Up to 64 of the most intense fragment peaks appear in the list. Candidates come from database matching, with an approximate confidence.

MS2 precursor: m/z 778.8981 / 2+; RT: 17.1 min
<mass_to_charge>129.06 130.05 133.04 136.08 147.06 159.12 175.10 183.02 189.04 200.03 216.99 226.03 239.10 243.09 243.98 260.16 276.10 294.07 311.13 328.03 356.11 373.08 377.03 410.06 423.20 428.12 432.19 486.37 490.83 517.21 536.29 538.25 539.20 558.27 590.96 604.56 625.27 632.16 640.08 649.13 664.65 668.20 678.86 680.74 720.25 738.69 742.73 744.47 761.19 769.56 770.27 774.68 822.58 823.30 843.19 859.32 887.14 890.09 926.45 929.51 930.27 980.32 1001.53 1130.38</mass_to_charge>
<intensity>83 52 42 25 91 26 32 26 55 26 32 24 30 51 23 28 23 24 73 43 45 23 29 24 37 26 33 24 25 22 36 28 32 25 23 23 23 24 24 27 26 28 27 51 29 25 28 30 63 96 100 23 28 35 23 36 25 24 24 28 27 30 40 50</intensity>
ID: QAQVEAADAAAVGVEK (confident, 99%)
Formula: C65H109N19O25; Calculated mass: 1555.7842 Da; Precursor error: -1.6 ppm; Cleavages seen: 9 of 15; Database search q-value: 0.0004; Protein: Nuclear receptor coactivator 6, isoform F (Ncoa6, A8DYV5); Protein positions: 2048-2063; Organism: Drosophila melanogaster; Order not shown by the fragments: Q1-A2, A9-V12, G13-V14
Identified fragments: 129.06 [y1-H2O], 147.06 [y1], 183.02 [b2-NH3], 200.03 [b2], 276.10 [y2], 311.13 [b3-NH3], 328.03 [b3], 410.06 [b4-NH3], 432.19 [y4], 538.25 [b5-H2O], 539.20 [b5-NH3], 744.47 [y8], 770.27 [precursor-H2O 2+], 859.32 [y9], 1001.53 [y11], 1130.38 [y12]

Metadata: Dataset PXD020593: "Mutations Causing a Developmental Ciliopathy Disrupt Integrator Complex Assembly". Organisms in this study: Drosophila melanogaster and Homo sapiens. Nuclear extracts, anti-FLAG agarose immunoprecipitation, S-Trap digestion with trypsin; nanoLC-MS/MS on C18 PepMap column, Orbitrap Fusion, positive mode top-speed DDA with ion-trap CID MS/MS, label free. Sample details: strain: S2. Proteins were digested with trypsin. Mass spectrometer used: Orbitrap Fusion. Fragment masses are of low resolution, good to about 0.5 m/z.